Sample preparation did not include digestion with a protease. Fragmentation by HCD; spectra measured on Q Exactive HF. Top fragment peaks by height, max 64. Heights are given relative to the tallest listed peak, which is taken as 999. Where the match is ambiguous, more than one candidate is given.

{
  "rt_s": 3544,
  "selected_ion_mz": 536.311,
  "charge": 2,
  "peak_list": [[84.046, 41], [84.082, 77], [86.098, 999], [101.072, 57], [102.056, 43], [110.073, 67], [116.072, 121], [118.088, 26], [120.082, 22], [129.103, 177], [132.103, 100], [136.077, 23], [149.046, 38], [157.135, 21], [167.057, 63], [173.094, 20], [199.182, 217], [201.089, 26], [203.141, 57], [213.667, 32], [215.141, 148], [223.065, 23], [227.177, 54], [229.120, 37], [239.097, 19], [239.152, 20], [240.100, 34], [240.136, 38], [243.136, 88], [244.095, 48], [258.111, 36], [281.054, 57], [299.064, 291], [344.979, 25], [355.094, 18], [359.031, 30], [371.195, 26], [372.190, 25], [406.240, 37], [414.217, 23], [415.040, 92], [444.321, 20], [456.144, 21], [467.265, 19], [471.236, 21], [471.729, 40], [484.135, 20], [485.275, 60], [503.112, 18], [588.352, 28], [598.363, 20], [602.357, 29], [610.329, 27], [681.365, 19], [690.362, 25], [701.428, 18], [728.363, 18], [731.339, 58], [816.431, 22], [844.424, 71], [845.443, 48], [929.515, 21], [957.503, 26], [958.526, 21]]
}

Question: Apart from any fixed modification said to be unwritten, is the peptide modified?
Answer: Modifications to report: none.

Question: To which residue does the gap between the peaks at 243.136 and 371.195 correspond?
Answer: They sit 128.059 apart, and that matches glutamine (Q) (residue mass 128.059).

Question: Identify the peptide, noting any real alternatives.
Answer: IEQEQKLAL (confidence 0.99)

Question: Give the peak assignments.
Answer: 84.046 [imm(E-H2O)], 84.082 [imm(K-NH3)], 86.098 [imm(L/I)], 101.072 [imm(Q)], 102.056 [imm(E)], 132.103 [y1], 203.141 [y2], 215.141 [a2], 243.136 [b2], 371.195 [b3], 406.240 [y7-H2O++], 444.321 [y4], 701.428 [y6], 958.526 [y8]

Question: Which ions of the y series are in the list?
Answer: y1, y2, y4, y6 and y8.

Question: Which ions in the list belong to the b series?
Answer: b2 and b3.